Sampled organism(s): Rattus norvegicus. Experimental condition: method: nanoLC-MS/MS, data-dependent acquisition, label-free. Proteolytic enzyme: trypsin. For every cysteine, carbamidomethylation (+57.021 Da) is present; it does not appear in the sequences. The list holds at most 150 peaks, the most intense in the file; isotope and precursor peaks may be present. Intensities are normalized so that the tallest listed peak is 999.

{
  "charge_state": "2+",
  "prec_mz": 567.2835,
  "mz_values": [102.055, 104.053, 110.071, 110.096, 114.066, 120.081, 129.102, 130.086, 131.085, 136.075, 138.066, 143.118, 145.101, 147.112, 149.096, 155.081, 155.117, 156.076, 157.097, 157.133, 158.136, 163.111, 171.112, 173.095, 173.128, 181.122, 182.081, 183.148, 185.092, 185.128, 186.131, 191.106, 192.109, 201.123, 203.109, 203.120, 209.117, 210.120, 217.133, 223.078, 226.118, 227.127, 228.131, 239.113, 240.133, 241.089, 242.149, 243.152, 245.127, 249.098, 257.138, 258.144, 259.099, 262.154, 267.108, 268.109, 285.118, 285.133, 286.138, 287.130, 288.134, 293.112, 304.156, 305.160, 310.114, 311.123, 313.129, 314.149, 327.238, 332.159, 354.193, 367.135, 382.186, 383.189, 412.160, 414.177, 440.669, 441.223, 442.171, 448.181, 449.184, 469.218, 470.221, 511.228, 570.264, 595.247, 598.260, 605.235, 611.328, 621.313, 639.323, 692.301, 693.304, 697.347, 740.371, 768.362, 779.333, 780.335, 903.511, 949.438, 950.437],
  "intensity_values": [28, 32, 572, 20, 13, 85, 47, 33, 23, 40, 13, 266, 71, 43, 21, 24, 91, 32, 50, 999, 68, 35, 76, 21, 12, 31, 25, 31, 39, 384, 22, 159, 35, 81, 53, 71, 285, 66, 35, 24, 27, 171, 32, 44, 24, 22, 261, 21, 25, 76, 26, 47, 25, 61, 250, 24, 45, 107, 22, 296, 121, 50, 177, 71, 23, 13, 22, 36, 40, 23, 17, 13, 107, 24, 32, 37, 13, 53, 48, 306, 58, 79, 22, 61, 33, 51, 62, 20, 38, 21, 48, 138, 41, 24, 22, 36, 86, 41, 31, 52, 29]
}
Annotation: 182.081 y1 +Y, 311.123 y2 +E, 448.181 y3 +H, 595.247 y4 +F, 692.301 y5 +P, 779.333 y6 +S, 949.438 y8 +GI, 185.128 b2 +AL, 242.149 b3 +G, 293.112 y2-H2O, 157.133 a2, 143.118 internal LG-CO, 157.097 internal SP-CO, 171.112 internal LG, 173.128 internal IS-CO, 185.092 internal SP, 201.123 internal IS, 217.133 internal PF-CO, 239.113 internal HE-CO, 240.133 internal GIS-H2O, 245.127 internal PF, 249.098 internal HE-H2O, 257.138 internal FH-CO, 258.144 internal GIS, 267.108 internal HE, 285.133 internal FH, 314.149 internal SPF-H2O, 332.159 internal SPF, 382.186 internal PFH, 414.177 internal FHE, 469.218 internal SPFH, 511.228 internal PFHE, 102.055 immonium E, 110.071 immonium H, 120.081 immonium F, 136.075 immonium Y, 158.136 a2+i, 186.131 b2+i, 243.152 b3+i, 268.109 internal HE+i, 286.138 internal FH+i, 383.189 internal PFH+i, 449.184 y3+i, 470.221 internal SPFH+i, 693.304 y5+i, 780.335 y6+i, 950.437 y8+i
Assignment: ALGISPFHEY (confidence 0.99)
Formula: C54H76N12O15; Theoretical neutral mass: 1132.5553 Da; Error: -2.5 ppm; Intensity explained: 63%; Bond coverage: 8 of 9; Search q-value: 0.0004; Source protein: Transthyretin (Ttr, P02767); Protein positions: 101-110; Taxon: Rattus norvegicus; Specificity: one end was not made by the enzyme